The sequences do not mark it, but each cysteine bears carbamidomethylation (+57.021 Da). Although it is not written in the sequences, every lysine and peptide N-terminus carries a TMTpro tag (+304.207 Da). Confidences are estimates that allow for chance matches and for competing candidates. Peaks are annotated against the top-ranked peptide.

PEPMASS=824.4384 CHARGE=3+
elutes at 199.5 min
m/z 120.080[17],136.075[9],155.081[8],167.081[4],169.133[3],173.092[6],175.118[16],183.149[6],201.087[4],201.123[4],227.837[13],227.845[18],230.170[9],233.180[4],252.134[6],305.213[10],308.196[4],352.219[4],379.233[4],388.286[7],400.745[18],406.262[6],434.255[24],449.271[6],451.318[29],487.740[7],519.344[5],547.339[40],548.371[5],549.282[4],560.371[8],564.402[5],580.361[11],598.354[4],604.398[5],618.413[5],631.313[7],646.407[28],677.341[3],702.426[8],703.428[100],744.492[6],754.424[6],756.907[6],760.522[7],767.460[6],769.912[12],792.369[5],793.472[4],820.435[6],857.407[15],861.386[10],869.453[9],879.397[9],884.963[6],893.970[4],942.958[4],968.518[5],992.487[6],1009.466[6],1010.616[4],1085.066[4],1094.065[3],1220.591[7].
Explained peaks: [(451.318, "y1 +K"), (580.361, "y2 +E"), (754.424, "y4 +SS"), (869.453, "y5 +D"), (968.518, "y6 +V"), (434.255, "b1 +E"), (549.282, "b2 +N[Deamidated]"), (677.341, "b4 +GA"), (792.369, "b5 +D"), (879.397, "b6 +S"), (992.487, "b7 +I"), (1220.591, "b9 +LD"), (861.386, "b6-H2O"), (406.262, "a1"), (305.213, "tag ion")]
Peptide: EN[Deamidated]GADSILDLGLVDSSEK
Match confidence: 99%
Competing matches: none in contention
Modified residues: deamidation on N2
Chemical formula: C93[13C]14H177N21[15N]4O40
Theoretical neutral mass: 2470.2936 Da
Matched intensity: 23%
Bonds covered: 12 of 17
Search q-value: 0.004
Source protein: E3 ubiquitin-protein ligase UBR5 (UBR5, O95071)
Residues: 2455-2472
Organism: Homo sapiens
Order not shown by the fragments: G3-A4, L8-D9, L10-L12

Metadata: The sample under study is from Homo sapiens. Sample details: method: TMTpro 18-plex, Orbitrap HCD MS2. Digest: trypsin. Spectra were acquired by HCD fragmentation.